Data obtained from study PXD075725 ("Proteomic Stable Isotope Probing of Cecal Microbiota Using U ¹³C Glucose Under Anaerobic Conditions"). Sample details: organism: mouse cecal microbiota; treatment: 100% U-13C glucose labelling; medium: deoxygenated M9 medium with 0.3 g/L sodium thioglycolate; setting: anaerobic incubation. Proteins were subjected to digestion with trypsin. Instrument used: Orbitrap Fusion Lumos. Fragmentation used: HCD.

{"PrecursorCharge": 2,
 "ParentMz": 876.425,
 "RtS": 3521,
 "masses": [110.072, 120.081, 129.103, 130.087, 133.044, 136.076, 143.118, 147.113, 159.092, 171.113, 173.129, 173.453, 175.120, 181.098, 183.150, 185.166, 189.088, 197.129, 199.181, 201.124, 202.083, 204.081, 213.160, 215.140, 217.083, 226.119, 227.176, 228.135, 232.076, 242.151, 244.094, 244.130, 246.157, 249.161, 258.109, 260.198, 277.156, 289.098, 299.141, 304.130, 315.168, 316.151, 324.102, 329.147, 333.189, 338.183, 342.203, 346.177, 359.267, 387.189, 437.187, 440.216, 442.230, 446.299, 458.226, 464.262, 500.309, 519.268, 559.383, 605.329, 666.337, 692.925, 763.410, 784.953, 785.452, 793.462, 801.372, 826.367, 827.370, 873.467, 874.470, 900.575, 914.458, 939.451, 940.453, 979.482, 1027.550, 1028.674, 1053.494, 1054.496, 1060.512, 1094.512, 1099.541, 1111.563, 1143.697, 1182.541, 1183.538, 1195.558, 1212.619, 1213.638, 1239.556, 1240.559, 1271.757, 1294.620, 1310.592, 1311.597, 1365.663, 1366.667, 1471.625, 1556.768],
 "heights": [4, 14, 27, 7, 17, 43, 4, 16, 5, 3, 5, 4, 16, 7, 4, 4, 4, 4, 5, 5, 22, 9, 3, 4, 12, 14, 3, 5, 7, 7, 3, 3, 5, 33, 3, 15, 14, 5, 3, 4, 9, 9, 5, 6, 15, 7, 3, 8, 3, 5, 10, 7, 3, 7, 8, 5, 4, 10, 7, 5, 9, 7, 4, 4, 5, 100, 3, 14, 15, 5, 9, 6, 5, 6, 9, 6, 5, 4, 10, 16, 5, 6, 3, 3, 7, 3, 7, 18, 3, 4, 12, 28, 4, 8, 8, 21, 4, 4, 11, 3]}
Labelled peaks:
  120.081 Imm-F
  175.120 y1+
  189.088 a2+
  217.083 b2+
  316.151 b3+
  387.189 b4+
  440.216 b5-H2O+
  458.226 b5+
  464.262 y4+
  763.410 y7+
  979.482 y9+
  1094.512 y10+
  1195.558 y11+
  1294.620 y12+
  1365.663 y13+
  1366.667 y13+ iso1
Best hit: SEVAAVTDSEALDAAFR, 90%
Modified residues: none
Backbone bonds with an ion: 10 of 16
Neutral mass: 1750.835 Da
Residues whose order the peaks leave open: S1-E2, S9-E10, A11-D13, A14-F16